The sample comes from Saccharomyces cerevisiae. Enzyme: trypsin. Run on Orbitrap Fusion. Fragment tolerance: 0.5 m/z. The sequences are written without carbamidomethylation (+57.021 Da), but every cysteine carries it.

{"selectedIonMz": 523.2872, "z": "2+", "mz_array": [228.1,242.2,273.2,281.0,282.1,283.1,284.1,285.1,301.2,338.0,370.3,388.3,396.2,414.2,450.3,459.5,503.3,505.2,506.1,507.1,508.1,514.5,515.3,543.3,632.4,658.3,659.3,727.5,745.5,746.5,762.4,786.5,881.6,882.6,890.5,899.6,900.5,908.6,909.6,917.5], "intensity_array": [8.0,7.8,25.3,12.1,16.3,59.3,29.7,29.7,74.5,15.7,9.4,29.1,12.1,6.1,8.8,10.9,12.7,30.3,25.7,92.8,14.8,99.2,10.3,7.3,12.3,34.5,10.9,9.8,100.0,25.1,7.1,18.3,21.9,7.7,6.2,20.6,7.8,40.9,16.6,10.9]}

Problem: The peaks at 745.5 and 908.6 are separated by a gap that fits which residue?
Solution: The gap comes to 163.1. The residue that fits is tyrosine (Y), residue mass 163.1.

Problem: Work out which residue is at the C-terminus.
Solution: Lysine, K.

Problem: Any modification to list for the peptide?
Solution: Modifications to report: none.

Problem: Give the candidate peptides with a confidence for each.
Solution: HYLEDKLK
Est. probability: 99%
Alternative assignments: none

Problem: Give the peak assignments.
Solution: 242.2 y2-H2O; 273.2 a2; 283.1 b2-H2O; 301.2 b2; 370.3 y3-H2O; 388.3 y3; 396.2 b3-H2O; 414.2 b3; 450.3 b7²⁺; 503.3 y4; 514.5 p-H2O²⁺; 543.3 b4; 632.4 y5; 658.3 b5; 659.3 b5 isotope; 727.5 y6-H2O; 745.5 y6; 746.5 y6 isotope; 786.5 b6; 881.6 b7-H2O; 890.5 y7-H2O; 899.6 b7; 900.5 b7 isotope; 908.6 y7; 909.6 y7 isotope